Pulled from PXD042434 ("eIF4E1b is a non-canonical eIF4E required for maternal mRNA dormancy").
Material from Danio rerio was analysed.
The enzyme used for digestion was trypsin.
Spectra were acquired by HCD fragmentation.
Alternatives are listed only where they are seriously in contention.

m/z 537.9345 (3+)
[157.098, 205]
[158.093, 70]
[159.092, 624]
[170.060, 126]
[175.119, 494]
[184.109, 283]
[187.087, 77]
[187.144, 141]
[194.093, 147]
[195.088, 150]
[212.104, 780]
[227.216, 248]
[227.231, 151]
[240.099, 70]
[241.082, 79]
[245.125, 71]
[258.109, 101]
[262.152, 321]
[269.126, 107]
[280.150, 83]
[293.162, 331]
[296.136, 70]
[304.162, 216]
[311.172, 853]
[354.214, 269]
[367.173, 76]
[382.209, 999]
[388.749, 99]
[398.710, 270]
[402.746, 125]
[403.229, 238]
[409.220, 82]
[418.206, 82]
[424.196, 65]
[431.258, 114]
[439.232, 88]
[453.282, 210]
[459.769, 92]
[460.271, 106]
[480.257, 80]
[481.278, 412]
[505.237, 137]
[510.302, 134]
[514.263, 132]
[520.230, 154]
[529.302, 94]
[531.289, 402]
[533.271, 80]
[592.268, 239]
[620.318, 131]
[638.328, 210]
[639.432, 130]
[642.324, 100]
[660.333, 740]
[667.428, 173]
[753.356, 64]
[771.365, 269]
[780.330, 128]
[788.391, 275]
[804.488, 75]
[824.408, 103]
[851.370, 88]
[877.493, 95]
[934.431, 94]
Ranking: {"LTGHAGTWQEQVER": "confident, 99%"}
Mods: none
Formula: C69H106N22O23
Precursor mass error: +1.0 ppm
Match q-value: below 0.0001
Species: Danio rerio
Residues the ladder does not order: L1-H4, G6-T7
Peaks accounted for:
175.119 y1 +R
304.162 y2 +E
403.229 y3 +V
531.289 y4 +Q
660.333 y5 +E
788.391 y6 +Q
409.220 b4
480.257 b5 +A
638.328 b7 +GT
824.408 b8 +W
158.093 y1-NH3
514.263 y4-NH3
642.324 y5-H2O
771.365 y6-NH3
620.318 b7-H2O
187.144 a2
296.136 TGH internal
367.173 TGHA internal
159.092 immonium W